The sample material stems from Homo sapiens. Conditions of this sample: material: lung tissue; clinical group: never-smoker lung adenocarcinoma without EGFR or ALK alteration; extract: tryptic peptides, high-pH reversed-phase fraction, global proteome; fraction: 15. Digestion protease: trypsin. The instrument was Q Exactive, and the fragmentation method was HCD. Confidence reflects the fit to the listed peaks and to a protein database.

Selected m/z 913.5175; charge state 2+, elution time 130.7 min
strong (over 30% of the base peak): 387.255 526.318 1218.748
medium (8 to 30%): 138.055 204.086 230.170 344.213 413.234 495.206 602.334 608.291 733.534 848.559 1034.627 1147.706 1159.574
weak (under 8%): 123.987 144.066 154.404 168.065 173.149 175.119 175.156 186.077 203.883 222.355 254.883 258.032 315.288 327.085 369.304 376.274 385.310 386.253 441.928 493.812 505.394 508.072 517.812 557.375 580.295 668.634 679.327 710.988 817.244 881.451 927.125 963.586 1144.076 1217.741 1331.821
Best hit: [+229.1629]-NC[+47.9847]LALADDK[+229.1629]K[+229.1629] (prob. 90%)
Molecular formula: C69[13C]12H139N16[15N]3O25S
Theoretical neutral mass: 1825.0224 Da
Precursor error: -1.1 ppm
Backbone bonds with an ion: 9 of 9
Source protein: Core histone macro-H2A.1 (MACROH2A1, O75367)
Neutral mass: 1825.020 Da
Residues the ladder does not order: none
What each peak is:
y7 1218.748
b2 495.206
y2 733.534
intact tag 230.170
y6 1147.706
y5 1034.627
y3 848.559
b3 608.291
b1 344.213
a3 580.295
y1 376.274
y8 1331.821
y5^2 517.812
b4 679.327
y4 963.586